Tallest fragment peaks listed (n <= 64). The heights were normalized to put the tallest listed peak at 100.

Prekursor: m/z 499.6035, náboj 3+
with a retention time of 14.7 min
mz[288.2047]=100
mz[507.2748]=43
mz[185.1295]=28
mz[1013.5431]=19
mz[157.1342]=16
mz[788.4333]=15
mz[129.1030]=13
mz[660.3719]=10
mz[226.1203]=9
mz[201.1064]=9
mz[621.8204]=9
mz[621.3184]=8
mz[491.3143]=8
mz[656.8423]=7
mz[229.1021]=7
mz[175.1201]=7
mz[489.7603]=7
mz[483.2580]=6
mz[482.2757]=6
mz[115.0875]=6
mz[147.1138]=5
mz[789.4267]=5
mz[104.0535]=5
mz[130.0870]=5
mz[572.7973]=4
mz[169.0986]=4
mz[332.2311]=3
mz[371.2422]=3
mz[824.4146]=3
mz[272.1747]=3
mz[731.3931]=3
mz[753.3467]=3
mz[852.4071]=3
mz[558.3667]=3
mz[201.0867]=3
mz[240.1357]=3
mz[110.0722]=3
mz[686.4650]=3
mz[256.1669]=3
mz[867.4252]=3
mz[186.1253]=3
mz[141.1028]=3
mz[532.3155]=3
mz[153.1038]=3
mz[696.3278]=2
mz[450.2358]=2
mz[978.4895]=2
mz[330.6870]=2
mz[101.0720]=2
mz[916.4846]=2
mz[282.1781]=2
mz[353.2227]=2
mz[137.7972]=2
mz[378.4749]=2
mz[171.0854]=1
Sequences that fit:
1) LAAPMPQGAGAAEGKK (0.99)
Chemical formula: C64H109N19O20S
Monoisotopic mass: 1495.7817 Da
Mass error: +4.7 ppm
Intensity explained: 57%
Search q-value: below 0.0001
Protein match: Universal stress protein (C3Y92_15600, A0A4P6HP98)
Residues: 64-79
Peak labels:
mz[288.2047]=100 ?
mz[507.2748]=43 y11²⁺
mz[185.1295]=28 b2
mz[1013.5431]=19 y11
mz[157.1342]=16 a2
mz[788.4333]=15 y9
mz[129.1030]=13 y1-H2O
mz[660.3719]=10 y7
mz[226.1203]=9 int(PQ)
mz[201.1064]=9 int(PM-CO)
mz[621.8204]=9 y13²⁺+i
mz[621.3184]=8 y13²⁺
mz[491.3143]=8 ?
mz[656.8423]=7 y14²⁺
mz[229.1021]=7 int(PM)
mz[175.1201]=7 ?
mz[489.7603]=7 ?
mz[483.2580]=6 ?
mz[482.2757]=6 ?
mz[115.0875]=6 ?
mz[147.1138]=5 y1
mz[789.4267]=5 ?
mz[104.0535]=5 imm M
mz[130.0870]=5 y1-NH3
mz[572.7973]=4 y12²⁺
mz[169.0986]=4 int(AP)
mz[332.2311]=3 y3
mz[371.2422]=3 ?
mz[824.4146]=3 ?
mz[272.1747]=3 ?
mz[731.3931]=3 ?
mz[753.3467]=3 ?
mz[852.4071]=3 ?
mz[558.3667]=3 ?
mz[201.0867]=3 int(AE)
mz[240.1357]=3 int(AAP)
mz[110.0722]=3 ?
mz[686.4650]=3 ?
mz[256.1669]=3 b3
mz[867.4252]=3 ?
mz[186.1253]=3 int(GK)
mz[141.1028]=3 int(AP-CO)
mz[532.3155]=3 y5
mz[153.1038]=3 ?
mz[696.3278]=2 ?
mz[450.2358]=2 y10-NH3²⁺
mz[978.4895]=2 ?
mz[330.6870]=2 y7²⁺
mz[101.0720]=2 imm Q
mz[916.4846]=2 y10
mz[282.1781]=2 ?
mz[353.2227]=2 b4
mz[137.7972]=2 ?
mz[378.4749]=2 ?
mz[171.0854]=1 ?

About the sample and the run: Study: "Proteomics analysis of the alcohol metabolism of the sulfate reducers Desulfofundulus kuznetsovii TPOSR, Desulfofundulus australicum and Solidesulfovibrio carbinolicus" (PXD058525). Sample conditions: material: cells; genotype: wild type; treatment: electron donor: methanol; dose: 20 mM; medium: sulfate basal medium with cobalt and vitamin B12; time: mid-exponential phase. Digested with trypsin. The measurements used Orbitrap Exploris 480 as the mass spectrometer and HCD for fragmentation.